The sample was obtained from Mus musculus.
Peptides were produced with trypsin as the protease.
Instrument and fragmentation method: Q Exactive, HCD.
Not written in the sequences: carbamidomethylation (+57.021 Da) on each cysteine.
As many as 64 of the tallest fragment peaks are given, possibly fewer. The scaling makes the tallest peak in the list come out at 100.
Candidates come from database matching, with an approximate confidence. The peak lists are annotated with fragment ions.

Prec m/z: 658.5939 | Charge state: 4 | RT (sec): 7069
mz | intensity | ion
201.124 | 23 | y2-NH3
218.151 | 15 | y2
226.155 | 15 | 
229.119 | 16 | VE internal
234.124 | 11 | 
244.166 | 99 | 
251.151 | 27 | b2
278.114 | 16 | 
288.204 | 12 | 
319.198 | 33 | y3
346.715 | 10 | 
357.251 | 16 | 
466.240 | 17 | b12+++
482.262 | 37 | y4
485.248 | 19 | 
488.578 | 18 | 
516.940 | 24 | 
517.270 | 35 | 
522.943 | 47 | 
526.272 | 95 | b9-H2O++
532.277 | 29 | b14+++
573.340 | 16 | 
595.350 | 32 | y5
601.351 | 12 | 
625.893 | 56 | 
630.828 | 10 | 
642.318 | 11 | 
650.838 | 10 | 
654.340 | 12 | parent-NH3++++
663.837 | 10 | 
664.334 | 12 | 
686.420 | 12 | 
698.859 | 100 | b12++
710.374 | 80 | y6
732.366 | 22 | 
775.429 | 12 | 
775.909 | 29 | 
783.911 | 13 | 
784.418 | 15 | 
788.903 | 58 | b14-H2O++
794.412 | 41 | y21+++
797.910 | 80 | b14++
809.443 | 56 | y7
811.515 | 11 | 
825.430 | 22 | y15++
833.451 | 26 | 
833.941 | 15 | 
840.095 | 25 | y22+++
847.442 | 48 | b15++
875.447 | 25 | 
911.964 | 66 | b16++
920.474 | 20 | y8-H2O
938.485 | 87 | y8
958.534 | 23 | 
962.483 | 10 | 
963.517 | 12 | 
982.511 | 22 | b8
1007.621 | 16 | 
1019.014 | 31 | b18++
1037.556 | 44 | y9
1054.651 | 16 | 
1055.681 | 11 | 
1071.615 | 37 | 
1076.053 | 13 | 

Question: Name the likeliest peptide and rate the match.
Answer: IHAREIFDSRGNPTVEVDLYTAK (99%)